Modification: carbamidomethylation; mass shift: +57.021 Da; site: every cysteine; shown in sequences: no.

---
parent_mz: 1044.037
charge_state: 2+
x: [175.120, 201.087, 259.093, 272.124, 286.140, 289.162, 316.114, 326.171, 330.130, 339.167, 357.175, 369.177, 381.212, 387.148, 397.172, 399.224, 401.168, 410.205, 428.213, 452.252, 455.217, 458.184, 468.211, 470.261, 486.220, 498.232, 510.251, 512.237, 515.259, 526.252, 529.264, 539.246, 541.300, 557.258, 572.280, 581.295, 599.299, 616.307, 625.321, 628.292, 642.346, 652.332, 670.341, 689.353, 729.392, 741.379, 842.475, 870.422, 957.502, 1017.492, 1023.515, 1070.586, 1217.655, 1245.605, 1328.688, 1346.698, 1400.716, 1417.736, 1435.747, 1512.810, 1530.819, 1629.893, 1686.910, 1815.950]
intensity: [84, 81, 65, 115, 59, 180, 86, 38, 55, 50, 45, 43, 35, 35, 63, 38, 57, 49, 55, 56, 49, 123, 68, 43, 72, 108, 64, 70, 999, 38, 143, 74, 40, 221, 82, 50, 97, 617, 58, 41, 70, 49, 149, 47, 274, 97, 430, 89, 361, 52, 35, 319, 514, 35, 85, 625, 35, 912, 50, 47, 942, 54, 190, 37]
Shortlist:
- AAEEGVLAEFLDLLTPENR, 99%
Mods: none
Formula: C92H147N23O32
Theoretical neutral mass: 2086.0582 Da
Matched intensity: 85%
Backbone bonds with an ion: 15 of 18
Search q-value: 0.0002
Species: Streptomyces rimosus
Measured neutral mass: 2086.059 Da
Annotated peaks: 175.120: y1 +R, 289.162: y2 +N, 515.259: y4 +PE, 616.307: y5 +T, 729.392: y6 +L, 842.475: y7 +L, 957.502: y8 +D, 1070.586: y9 +L, 1217.655: y10 +F, 1346.698: y11 +E, 1417.736: y12 +A, 1530.819: y13 +L, 1629.893: y14 +V, 1686.910: y15 +G, 1815.950: y16 +E, 272.124: b3 +AAE, 401.168: b4 +E, 557.258: b6 +GV, 670.341: b7 +L, 741.379: b8 +A, 870.422: b9 +E, 1017.492: b10 +F, 1245.605: b12 +LD, 498.232: y4-NH3, 1328.688: y11-H2O, 1400.716: y12-NH3, 1512.810: y13-H2O, 539.246: b6-H2O, 652.332: b7-H2O, 529.264: a6, 642.346: a7, 201.087: internal AE, 259.093: internal EE, 286.140: internal EGV, 316.114: internal EEG, 330.130: internal AEE, 399.224: internal EGVL

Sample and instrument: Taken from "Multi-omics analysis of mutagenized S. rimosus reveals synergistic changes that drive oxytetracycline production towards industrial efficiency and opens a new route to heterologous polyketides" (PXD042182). The sample derives from Streptomyces rimosus subsp. rimosus. Digestion enzyme: trypsin. The instrument used was Q Exactive HF. Fragment peaks have been charge-reduced to 1+ wherever their charge could be determined.